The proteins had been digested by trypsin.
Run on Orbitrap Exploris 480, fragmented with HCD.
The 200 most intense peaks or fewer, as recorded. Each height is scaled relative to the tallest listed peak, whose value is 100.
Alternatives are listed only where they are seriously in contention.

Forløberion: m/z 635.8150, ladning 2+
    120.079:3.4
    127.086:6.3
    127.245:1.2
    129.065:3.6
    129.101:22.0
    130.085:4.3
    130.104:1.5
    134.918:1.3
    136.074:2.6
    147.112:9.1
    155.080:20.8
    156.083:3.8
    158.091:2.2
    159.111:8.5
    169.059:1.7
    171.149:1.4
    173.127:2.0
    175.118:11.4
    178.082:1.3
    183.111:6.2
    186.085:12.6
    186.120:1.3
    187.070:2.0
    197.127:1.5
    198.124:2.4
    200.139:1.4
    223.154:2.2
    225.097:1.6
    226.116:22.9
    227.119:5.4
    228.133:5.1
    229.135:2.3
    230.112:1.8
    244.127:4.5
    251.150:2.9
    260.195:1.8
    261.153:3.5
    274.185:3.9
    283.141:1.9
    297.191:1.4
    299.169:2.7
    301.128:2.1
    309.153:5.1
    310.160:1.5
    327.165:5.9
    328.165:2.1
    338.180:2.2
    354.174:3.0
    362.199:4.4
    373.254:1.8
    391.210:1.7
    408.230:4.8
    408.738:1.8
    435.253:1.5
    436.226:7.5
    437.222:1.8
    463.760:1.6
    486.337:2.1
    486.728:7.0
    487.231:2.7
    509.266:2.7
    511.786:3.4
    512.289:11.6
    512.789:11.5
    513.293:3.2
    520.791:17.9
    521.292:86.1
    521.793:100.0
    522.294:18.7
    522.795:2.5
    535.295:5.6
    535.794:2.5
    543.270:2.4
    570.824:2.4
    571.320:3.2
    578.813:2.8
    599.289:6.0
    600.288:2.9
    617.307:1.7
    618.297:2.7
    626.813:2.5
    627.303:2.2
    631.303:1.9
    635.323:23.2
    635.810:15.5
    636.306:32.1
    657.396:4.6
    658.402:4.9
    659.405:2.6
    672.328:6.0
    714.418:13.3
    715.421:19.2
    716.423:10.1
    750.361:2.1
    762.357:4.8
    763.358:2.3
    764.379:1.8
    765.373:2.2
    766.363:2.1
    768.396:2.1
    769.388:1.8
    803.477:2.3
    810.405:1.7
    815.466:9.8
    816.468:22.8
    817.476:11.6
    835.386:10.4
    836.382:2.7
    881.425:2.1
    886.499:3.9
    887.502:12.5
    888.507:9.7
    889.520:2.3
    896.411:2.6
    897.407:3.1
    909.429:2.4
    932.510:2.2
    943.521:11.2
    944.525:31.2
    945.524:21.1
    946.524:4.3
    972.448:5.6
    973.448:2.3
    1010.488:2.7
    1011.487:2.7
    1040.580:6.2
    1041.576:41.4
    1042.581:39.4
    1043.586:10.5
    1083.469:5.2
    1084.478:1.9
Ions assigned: [(120.079, "imm. F"), (129.101, "y1-H2O"), (130.085, "y1-NH3"), (130.104, "y1-H2O iso1"), (136.074, "imm. Y"), (147.112, "y1"), (158.091, "a2"), (169.059, "b2-NH3"), (186.085, "b2"), (244.127, "y2-NH3"), (261.153, "y2"), (299.169, "b3"), (362.199, "y3"), (408.230, "a4"), (436.226, "b4"), (486.728, "y7 2+"), (487.231, "y7 2+ iso1"), (509.266, "y4"), (543.270, "y8 2+"), (599.289, "b5"), (600.288, "b5 iso1"), (635.810, "prec 2+"), (672.328, "y5"), (762.357, "b6"), (763.358, "b6 iso1"), (835.386, "y6"), (836.382, "y6 iso1"), (972.448, "y7"), (973.448, "y7 iso1")]
Top candidate: ANLHYYFTNK, probability 99%
Modifications: none
Chemical formula: C60H83N15O16